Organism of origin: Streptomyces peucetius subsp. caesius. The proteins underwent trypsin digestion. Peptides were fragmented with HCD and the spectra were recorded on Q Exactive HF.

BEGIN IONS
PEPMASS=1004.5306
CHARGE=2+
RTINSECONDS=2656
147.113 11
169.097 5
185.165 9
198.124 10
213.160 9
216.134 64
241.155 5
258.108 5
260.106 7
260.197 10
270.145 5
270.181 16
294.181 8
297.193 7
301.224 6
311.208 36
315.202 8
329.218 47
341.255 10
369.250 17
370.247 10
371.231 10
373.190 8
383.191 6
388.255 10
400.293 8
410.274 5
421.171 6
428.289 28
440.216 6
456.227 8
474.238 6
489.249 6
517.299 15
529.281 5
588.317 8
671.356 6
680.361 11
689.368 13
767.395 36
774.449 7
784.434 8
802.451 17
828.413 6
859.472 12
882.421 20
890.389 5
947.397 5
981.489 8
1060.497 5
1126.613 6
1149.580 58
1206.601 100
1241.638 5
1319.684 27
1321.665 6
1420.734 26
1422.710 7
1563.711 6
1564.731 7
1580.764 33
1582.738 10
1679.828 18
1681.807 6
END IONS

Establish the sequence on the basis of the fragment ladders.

The precursor is at m/z 1004.5306, its charge is 2+, and its neutral mass is 2007.047 Da.

With water plus a proton (19.018) as the starting point, the y ladder from the C-terminus reads:
y1 147.113: +128.095 = K
y2 260.197: +113.084 = L/I
y3 388.255: +128.058 = Q
y4 517.299: +129.044 = E
y5 680.361: +163.062 = Y
y6 767.395: +87.034 = S
y7 882.421: +115.026 = D
y8 981.489: +99.068 = V
y10 1149.580: +168.091 = a gap, perhaps A + P
y11 1206.601: +57.021 = G
y12 1319.684: +113.083 = L/I
y13 1420.734: +101.050 = T
y14 1580.764: +160.030 = C(+57.02)
y15 1679.828: +99.064 = V
Delta mass, final y ion to intact peptide (MH+): 328.23 = a stretch that the mass alone does not identify

b ladder from the N-terminus, baseline proton = 1.007:
b2 216.134: +215.127 = a gap, perhaps K + S
b3 329.218: +113.084 = L/I
b4 428.289: +99.071 = V
b5 588.317: +160.028 = C(+57.02)
b6 689.368: +101.051 = T
b7 802.451: +113.083 = L/I
b8 859.472: +57.021 = G

The steps fix <215.127>LVC[Carbamidomethyl]TLG<168.091>VDSYEQLK, where a mass stands for residues that they leave open. Leu and Ile weigh the same, so both are written L.

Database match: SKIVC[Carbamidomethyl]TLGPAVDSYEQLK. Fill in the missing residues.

- SK: calculated 215.127, observed 215.127
- PA: calculated 168.090, observed 168.091
Whole peptide: calculated 2007.035 Da, measured 2007.047.

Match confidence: 0.99
Assignments: y1 (147.113), int PA (169.097), int IV-CO (185.165), b2-H2O (198.124), int IV (213.160), b2 (216.134), int EQ (258.108), int VC[Carbamidomethyl] (260.106), y2 (260.197), a3 (301.224), b3-H2O (311.208), b3 (329.218), int KIV (341.255), y3-H2O (370.247), y3-NH3 (371.231), int IVC[Carbamidomethyl] (373.190), int PAVD (383.191), y3 (388.255), a4 (400.293), b4-H2O (410.274), int YEQ (421.171), b4 (428.289), int IVC[Carbamidomethyl]T (474.238), y4 (517.299), b5 (588.317), b6-H2O (671.356), y5 (680.361), b6 (689.368), y6 (767.395), b7-H2O (784.434), b7 (802.451), b8 (859.472), y7 (882.421), y8 (981.489), y10 (1149.580), y11 (1206.601), y12 (1319.684), y13 (1420.734), y14 (1580.764), y15 (1679.828)